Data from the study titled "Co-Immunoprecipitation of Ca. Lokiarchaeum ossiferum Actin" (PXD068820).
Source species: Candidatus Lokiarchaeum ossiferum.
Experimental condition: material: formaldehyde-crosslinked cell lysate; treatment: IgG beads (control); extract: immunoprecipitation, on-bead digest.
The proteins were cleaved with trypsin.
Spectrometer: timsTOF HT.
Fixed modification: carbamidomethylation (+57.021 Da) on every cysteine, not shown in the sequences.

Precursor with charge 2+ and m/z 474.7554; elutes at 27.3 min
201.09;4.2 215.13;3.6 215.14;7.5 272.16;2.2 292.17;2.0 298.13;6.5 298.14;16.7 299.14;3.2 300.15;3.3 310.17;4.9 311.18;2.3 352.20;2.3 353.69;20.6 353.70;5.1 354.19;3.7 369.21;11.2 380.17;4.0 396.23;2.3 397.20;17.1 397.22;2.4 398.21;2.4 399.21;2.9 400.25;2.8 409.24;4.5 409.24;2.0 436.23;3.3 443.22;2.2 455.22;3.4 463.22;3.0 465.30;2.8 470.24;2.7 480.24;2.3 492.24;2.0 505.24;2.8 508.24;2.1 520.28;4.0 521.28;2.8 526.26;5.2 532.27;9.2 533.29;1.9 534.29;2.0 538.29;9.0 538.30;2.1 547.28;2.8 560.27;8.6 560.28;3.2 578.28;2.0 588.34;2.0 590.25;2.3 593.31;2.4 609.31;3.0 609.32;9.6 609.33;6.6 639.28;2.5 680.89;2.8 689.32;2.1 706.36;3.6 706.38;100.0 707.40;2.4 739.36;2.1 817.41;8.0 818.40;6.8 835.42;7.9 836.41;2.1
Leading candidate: LEPAEVYK [99%]
Calculated mass: 947.4964 Da
Mass error: -0.2 ppm
Share of listed intensity explained: 59%
Cleavages seen: 6 of 7
Taxon: Candidatus Lokiarchaeum
Order taken from the database: Y7-K8
Peaks accounted for: [(310.17, "y2"), (409.24, "y3"), (538.29, "y4"), (609.32, "y5"), (706.38, "y6"), (353.69, "y6(2+)"), (835.42, "y7"), (292.17, "y2-H2O"), (520.28, "y4-H2O"), (817.41, "y7-H2O"), (818.40, "y7-NH3"), (215.14, "a2"), (298.14, "EPA internal"), (397.20, "PAEV internal"), (463.22, "AEVY internal"), (560.27, "PAEVY internal")]